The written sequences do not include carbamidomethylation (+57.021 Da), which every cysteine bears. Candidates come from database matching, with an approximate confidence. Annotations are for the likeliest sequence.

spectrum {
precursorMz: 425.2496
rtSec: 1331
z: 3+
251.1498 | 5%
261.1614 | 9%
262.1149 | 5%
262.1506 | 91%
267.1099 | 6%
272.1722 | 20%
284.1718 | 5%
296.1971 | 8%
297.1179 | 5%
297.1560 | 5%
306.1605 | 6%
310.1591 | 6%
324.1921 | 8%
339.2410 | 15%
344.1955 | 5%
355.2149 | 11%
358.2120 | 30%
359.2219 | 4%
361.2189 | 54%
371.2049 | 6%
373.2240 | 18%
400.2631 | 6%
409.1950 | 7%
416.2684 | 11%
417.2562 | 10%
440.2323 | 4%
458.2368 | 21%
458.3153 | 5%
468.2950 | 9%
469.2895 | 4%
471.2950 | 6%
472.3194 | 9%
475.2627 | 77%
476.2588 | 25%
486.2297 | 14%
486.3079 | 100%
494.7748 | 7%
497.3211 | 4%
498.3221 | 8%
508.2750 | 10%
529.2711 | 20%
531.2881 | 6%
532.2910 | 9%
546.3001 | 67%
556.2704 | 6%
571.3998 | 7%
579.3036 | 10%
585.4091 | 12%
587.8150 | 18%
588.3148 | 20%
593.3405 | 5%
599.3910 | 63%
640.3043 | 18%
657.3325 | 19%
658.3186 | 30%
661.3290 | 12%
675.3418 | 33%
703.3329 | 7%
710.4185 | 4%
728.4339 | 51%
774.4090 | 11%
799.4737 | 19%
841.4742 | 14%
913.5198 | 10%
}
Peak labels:
262.1506	y2 +SR
361.2189	y3 +V
475.2627	y4 +N
546.3001	y5 +A
675.3418	y6 +E
373.2240	b3 +KPF
486.3079	b4 +L
599.3910	b5 +L
728.4339	b6 +E
799.4737	b7 +A
913.5198	b8 +N
344.1955	y3-NH3
458.2368	y4-NH3
529.2711	y5-NH3
657.3325	y6-H2O
658.3186	y6-NH3
355.2149	b3-H2O
468.2950	b4-H2O
710.4185	b6-H2O
458.3153	a4
571.3998	a5
261.1614	int FL
358.2120	int PFL
471.2950	int PFLL
Proposed peptides:
1. KPFLLEANVSR | high, 90%
Calculated mass: 1272.7190 Da
Precursor mass error: +6.2 ppm
Cleavages seen: 7 of 10
Neutral mass: 1272.727 Da
Residues whose order the peaks leave open: K1-F3, S10-R11

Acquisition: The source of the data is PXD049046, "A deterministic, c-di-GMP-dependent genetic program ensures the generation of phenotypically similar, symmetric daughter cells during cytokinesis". The sample derives from Myxococcus xanthus. Sample details: material: cells; treatment: biotin 100 µM and cephalexin 35 µg/ml; time: 4 h; medium: 1% CTT liquid medium; extract: streptavidin enrichment of biotinylated proteins, on-bead tryptic digest. The protein sample was treated with trypsin for digestion. Acquired on Orbitrap Exploris 480 with HCD.